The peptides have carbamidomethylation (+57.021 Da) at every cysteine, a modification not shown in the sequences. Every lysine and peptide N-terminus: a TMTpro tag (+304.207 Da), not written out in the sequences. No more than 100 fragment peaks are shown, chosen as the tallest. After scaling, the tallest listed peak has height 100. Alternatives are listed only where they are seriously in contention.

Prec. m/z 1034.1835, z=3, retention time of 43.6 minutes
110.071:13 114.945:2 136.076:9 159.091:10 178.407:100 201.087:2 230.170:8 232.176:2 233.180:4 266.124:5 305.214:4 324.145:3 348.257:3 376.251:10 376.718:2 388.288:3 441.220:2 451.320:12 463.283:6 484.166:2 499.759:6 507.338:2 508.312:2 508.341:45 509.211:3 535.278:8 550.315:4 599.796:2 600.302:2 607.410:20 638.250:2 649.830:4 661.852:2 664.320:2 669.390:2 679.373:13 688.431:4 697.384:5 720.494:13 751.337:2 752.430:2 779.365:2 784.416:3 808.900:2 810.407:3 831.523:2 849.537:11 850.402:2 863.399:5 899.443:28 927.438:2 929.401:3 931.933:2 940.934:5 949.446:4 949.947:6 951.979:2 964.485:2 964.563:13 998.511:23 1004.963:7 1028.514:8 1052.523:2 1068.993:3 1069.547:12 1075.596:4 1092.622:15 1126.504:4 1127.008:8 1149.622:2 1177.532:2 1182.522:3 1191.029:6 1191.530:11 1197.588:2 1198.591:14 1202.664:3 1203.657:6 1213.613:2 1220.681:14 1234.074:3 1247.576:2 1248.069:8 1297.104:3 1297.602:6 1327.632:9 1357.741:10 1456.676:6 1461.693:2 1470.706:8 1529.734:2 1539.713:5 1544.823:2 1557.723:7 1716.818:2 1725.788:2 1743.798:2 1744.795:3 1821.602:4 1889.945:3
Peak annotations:
110.071	immonium H
159.091	immonium W
201.087	AE internal
266.124	HQ internal
305.214	tag ion
324.145	WH internal
348.257	a1
376.251	b1
451.320	y1
463.283	b2
508.341	y2
509.211	HQQD internal
550.315	b3
607.410	y3
669.390	a4
679.373	y9²⁺
697.384	b4
720.494	y4
784.416	b5
831.523	y5-H2O
849.537	y5
899.443	b6
931.933	b14-H2O²⁺
940.934	b14²⁺
951.979	y13²⁺
964.563	y6
998.511	b7
1004.963	b15²⁺
1028.514	precursor-NH3³⁺
1068.993	b16²⁺
1069.547	b8
1075.596	y7-NH3
1092.622	y7
1126.504	b17²⁺
1127.008	b17²⁺ M+1
1182.522	b18-NH3²⁺
1191.029	b18²⁺
1191.530	b18²⁺ M+1
1198.591	b9
1202.664	y8-H2O
1203.657	y8-NH3
1220.681	y8
1247.576	b19²⁺
1297.104	b20²⁺
1297.602	b20²⁺ M+1
1327.632	b10
1357.741	y9
1456.676	b11
1529.734	a12
1539.713	b12-H2O
1557.723	b12
1725.788	b13-H2O
1743.798	b13
1744.795	b13 M+1
Rank 1: ASSFSDVAEEETWHQQDELVGK
Conf.: very high
Also possible: -
Modifications: only the fixed ones
Molecular formula: C123[13C]14H208N30[15N]4O47
Matched intensity: 64%
Backbone bonds with an ion: 21 of 21
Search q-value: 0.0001
Protein: Glutamate-rich protein 3 (ERICH3, Q5RHP9)
Precursor neutral mass: 3099.529 Da
Stretches of unproven order: none

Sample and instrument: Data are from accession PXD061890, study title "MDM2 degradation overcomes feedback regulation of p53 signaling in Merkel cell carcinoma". The analysed material came from Homo sapiens. Proteins were cut into peptides with trypsin. The mass spectrometer used was Orbitrap Fusion Lumos, with HCD as the fragmentation method.